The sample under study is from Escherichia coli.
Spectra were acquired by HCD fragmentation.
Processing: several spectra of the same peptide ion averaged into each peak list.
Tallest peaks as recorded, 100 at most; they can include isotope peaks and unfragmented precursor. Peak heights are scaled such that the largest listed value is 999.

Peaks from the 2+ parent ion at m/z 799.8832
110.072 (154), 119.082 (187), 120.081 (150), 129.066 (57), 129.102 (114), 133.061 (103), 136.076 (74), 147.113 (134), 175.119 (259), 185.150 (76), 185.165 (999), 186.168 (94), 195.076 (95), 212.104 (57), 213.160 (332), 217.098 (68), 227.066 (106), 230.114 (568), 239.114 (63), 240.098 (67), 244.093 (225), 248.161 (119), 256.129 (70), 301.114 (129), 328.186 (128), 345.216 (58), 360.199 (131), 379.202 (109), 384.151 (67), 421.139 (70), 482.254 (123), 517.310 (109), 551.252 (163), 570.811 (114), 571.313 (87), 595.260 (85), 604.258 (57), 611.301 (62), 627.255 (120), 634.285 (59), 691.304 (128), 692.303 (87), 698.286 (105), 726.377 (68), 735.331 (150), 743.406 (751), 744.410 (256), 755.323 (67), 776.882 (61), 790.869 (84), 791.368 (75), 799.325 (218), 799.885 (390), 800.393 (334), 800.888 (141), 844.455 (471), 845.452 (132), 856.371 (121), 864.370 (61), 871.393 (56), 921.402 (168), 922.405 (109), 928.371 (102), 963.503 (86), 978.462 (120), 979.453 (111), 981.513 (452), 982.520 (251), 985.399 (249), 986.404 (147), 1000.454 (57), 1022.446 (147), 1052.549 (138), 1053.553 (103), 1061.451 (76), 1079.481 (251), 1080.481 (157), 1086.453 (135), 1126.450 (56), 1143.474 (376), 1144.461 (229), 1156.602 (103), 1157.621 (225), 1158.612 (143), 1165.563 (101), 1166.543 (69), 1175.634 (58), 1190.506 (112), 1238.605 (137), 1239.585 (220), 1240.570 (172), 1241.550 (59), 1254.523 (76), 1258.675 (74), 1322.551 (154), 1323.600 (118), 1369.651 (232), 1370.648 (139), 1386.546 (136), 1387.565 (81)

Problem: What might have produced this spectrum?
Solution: TQMS[+27.9949]AAHTPEQITR 0.99

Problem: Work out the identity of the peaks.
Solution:
175.119 → y1
517.310 → y4
743.406 → y6
844.455 → y7
981.513 → y8
1052.549 → y9
1238.605 → y11
1369.651 → y12
230.114 → b2
755.323 → b7
856.371 → b8
1323.600 → b12
726.377 → y6-NH3
963.503 → y8-H2O
482.254 → y8-H2O++
611.301 → y11-NH3++
212.104 → b2-H2O
799.885 → prec++
110.072 → H immonium
744.410 → y6 isotope
800.393 → prec++ isotope
800.888 → prec++ 2nd isotope
845.452 → y7 isotope
982.520 → y8 isotope
1053.553 → y9 isotope
1370.648 → y12 isotope